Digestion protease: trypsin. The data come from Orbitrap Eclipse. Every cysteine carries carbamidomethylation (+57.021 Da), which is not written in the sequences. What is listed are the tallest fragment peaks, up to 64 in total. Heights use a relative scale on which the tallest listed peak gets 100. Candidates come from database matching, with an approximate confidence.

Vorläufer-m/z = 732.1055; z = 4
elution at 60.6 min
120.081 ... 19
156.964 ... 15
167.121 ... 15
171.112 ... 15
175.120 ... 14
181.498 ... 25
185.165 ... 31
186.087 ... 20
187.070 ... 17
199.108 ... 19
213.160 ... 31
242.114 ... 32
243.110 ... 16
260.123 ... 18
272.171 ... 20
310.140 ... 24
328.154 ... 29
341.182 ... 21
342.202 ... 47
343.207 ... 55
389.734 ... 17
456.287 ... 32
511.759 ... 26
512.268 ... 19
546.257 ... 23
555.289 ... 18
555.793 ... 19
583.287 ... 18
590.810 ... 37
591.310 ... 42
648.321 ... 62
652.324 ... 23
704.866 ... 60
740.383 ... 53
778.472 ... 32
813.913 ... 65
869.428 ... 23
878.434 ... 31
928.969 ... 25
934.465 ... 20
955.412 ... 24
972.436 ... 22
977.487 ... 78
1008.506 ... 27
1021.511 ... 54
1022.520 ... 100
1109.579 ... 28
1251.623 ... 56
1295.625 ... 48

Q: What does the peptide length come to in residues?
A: 28 residues in total.

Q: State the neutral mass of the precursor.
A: Mass (neutral) 2924.393 Da, computed as (m/z − 1.00728) × 4.

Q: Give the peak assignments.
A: 175.120 -> y1, 272.171 -> y2, 343.207 -> y3, 456.287 -> y4, 778.472 -> y7, 389.734 -> y7^2+, 1008.506 -> y9, 1109.579 -> y10, 555.289 -> y10^2+, 590.810 -> y11^2+, 1295.625 -> y12, 648.321 -> y12^2+, 704.866 -> y13^2+, 740.383 -> y14^2+, 813.913 -> y15^2+, 878.434 -> y16^2+, 928.969 -> y17^2+, 977.487 -> y18^2+, 260.123 -> b3, 972.436 -> b10, 869.428 -> y16-18^2+, 242.114 -> b3-18, 341.182 -> b4-18, 583.287 -> b6-18, 955.412 -> b10-17, 171.112 -> internal PT-28, 186.087 -> internal QG, 187.070 -> internal GE, 199.108 -> internal PT, 243.110 -> internal NQ, 546.257 -> internal PTEFA, 120.081 -> Imm-F, 555.793 -> y10^2+ M+1, 591.310 -> y11^2+ M+1

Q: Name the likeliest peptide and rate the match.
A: {"SATVNQGEGQPTEFAIDATDDGHKLAPR": "99%"}

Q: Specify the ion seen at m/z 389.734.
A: At m/z 389.734 the ion is y7^2+, which denotes the last 7 residues (GHKLAPR), charge 2+.

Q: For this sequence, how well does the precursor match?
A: Compared with the calculated m/z (732.1048), the error amounts to +1.0 ppm.